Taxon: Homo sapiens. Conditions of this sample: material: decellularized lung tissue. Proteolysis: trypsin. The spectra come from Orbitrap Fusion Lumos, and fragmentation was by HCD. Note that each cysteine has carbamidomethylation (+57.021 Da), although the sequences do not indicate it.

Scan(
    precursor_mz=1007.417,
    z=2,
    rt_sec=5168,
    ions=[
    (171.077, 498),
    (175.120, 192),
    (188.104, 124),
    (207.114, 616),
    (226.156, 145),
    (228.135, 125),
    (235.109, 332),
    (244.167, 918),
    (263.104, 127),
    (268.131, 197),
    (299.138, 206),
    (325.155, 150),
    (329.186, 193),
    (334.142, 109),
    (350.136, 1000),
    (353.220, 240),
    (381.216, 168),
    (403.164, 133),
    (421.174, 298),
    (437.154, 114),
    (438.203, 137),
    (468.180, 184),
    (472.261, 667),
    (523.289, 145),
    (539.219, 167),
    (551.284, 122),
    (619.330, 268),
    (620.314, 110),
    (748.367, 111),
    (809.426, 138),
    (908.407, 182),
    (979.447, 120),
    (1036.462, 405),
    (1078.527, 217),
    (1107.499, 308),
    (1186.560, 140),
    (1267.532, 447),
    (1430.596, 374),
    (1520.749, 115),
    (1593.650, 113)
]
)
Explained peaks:
mz,ion
350.136,b3
244.167,y2
472.261,y4
207.114,a2
1267.532,y11
1036.462,y9
1430.596,y12
235.109,b2
1107.499,y10
421.174,b4
619.330,y5
908.407,y7
226.156,y2-18
403.164,b4-18
263.104,FD internal
979.447,y8
437.154,CEF internal
1593.650,y13
748.367,y6
334.142,FDA internal
Candidate sequences:
1) SFDAYYCAGACEFPMPK (almost certain)
Mods: only the fixed ones
Elemental formula: C90H124N20O27S3
Monoisotopic mass: 2012.8107 Da
Cleavages seen: 13 of 16
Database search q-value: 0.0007
Source protein: Growth/differentiation factor 10 (GDF10, P55107)
Location: 399-415
Species: Homo sapiens